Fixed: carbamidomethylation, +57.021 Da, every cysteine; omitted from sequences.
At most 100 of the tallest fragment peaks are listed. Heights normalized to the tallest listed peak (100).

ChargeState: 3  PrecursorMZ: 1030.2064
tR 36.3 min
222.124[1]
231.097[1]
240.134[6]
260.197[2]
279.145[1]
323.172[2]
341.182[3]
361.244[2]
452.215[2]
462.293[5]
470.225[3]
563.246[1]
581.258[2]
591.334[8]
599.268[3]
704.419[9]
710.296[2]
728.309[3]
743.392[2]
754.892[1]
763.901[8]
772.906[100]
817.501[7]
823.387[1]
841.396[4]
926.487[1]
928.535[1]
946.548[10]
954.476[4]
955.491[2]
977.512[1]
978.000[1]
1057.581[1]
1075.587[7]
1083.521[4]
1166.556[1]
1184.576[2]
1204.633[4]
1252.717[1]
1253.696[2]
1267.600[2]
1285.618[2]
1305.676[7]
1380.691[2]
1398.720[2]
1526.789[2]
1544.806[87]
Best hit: [Acetyl]-KTTTSAVMVHCLRQKTEEELLETTLK
ID confidence: fairly high
Monoisotopic mass: 3087.5944 Da
Matched intensity: 78%
Protein match: Liver carboxylesterase 1 (CES1, P23141)
Residues: 275-300
Observed mass: 3087.597 Da
Order taken from the database: K1-K15, L25-K26
Fragment annotation: 260.197 -> y2; 361.244 -> y3; 462.293 -> y4; 591.334 -> y5; 704.419 -> y6; 817.501 -> y7; 946.548 -> y8; 1075.587 -> y9; 1204.633 -> y10; 1305.676 -> y11; 928.535 -> y8-H2O; 1057.581 -> y9-H2O; 1544.806 -> y13-NH3; 772.906 -> y13-NH3^2; 1184.576 -> b20-NH3^2; 231.097 -> int TE

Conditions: The sample is from Homo sapiens. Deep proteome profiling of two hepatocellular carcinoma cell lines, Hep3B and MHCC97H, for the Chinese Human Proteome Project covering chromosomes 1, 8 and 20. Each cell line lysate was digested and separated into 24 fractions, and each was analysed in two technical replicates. Conditions of this sample: run type: fraction series; strain: MHCC97H; material: cells; health: hepatocellular carcinoma; method: Q Exactive, data-dependent LC-MS/MS; fraction: fraction 20. The technique used to fragment the peptides was HCD.